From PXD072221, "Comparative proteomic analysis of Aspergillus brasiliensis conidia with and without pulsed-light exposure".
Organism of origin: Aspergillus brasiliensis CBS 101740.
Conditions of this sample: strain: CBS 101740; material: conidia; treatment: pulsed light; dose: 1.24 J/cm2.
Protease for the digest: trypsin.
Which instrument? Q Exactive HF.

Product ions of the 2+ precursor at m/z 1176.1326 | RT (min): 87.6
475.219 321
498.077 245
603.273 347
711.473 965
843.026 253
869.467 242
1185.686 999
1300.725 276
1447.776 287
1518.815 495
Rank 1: IVDSAFTVAFDPVYDPLLAAVK
Confidence in the match: uncertain, 60%
Precursor neutral mass: 2350.251 Da
Explained peaks:
| m/z | ion |
|---|---|
| 711.47 | y7 |
| 1185.69 | y11 |
| 1300.73 | y12 |
| 1447.78 | y13 |
| 1518.82 | y14 |
| 475.22 | internal DPVY |